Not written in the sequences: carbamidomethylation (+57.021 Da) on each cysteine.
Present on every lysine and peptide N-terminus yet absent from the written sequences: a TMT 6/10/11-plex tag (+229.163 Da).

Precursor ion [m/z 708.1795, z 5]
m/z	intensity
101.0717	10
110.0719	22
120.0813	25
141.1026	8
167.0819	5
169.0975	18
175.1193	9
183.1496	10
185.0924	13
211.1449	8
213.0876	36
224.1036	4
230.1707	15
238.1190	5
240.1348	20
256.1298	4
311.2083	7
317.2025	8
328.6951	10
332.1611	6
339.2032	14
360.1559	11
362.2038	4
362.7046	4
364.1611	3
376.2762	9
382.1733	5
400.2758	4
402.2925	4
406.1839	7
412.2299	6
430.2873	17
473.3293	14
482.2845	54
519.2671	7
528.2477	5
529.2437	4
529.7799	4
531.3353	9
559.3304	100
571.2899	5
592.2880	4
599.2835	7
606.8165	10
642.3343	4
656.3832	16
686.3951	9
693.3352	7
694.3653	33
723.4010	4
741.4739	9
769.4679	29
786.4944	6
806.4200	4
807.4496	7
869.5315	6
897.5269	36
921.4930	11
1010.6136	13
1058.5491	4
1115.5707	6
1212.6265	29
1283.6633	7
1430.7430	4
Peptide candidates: {"SLEPLQLPDFPAAVSGPSAFAPGHNIPDHGLR": "near certain"}
Mods: only the fixed ones
Molecular formula: C158[13C]4H247N42[15N]O46
Calculated mass: 3535.8415 Da
Mass error: +5.5 ppm
Bond coverage: 17 of 31
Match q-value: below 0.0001
Protein: Mitochondrial antiviral-signaling protein (Mavs, Q8VCF0)
Protein positions: 104-135
Organism: Mus musculus
Precursor neutral mass: 3535.861 Da
Ions assigned:
101.0717: immonium Q
110.0719: immonium H
120.0813: immonium F
141.1026: internal-PA-CO
167.0819: internal-PS-H2O
169.0975: internal-PA
175.1193: y1
183.1496: internal-PL-CO
185.0924: internal-PS
211.1449: internal-PL
213.0876: internal-PD
230.1707: whole tag
238.1190: internal-PSA-H2O
240.1348: internal-PAA
256.1298: internal-PSA
317.2025: b1
339.2032: internal-PLQ
360.1559: internal-PDF
402.2925: a2
406.1839: internal-PGHN
430.2873: b2
482.2845: y4
519.2671: internal-PGHNI
528.2477: internal-PDFPA
529.7799: y9²⁺
531.3353: a3
559.3304: b3
571.2899: internal-PSAFAP
599.2835: internal-PDFPAA
606.8165: y11²⁺
642.3343: y12²⁺
656.3832: b4
694.3653: y6
741.4739: a5
769.4679: b5
807.4496: y7
869.5315: a6
897.5269: b6
921.4930: y8
1010.6136: b7
1058.5491: y9
1115.5707: y10
1212.6265: y11
1283.6633: y12
1430.7430: y13

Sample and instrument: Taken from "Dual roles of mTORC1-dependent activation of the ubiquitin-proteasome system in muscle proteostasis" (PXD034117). The sample was obtained from Mus musculus. Experimental condition: material: skeletal muscle. The digest was prepared with trypsin. Analysis was carried out on Q Exactive HF.